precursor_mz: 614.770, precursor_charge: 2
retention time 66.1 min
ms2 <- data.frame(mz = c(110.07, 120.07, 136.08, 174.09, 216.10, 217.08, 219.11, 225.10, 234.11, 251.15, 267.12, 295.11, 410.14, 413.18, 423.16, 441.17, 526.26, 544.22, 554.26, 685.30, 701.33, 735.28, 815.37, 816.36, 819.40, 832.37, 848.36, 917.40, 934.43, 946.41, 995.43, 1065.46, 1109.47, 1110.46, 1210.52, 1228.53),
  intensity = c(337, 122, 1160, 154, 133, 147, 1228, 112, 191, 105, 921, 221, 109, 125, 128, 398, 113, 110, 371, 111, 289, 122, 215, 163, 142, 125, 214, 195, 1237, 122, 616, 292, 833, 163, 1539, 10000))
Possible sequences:
#1 YMDTSHLFNT (firm)
Intensity explained: 78% | Bonds covered: 7 of 9 | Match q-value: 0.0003 | Neutral mass: 1227.525 Da
Assignments:
y1: 120.07
y2: 234.11
y7: 819.40
y8: 934.43
y9: 1065.46
b2: 295.11
b3: 410.14
b6: 735.28
b7: 848.36
b8: 995.43
b9: 1109.47
y2-H2O: 216.10
y2-NH3: 217.08
y6-NH3: 701.33
y8-NH3: 917.40
a2: 267.12
parent: 1228.53
internal DTSH: 441.17
imm. H: 110.07
imm. Y: 136.08

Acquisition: The sample was obtained from Homo sapiens. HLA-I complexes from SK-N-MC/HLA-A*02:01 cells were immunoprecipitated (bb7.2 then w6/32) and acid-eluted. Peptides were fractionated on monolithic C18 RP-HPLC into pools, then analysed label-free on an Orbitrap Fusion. Sample conditions: run type: fraction series; strain: SK-N-MC expressing HLA-A*02:01; material: cells; health: Ewing sarcoma; treatment: untreated; extract: HLA class I peptides (bb7.2 immunoprecipitation); fraction: 10. Protease digestion: not performed. Instrument = Orbitrap Fusion.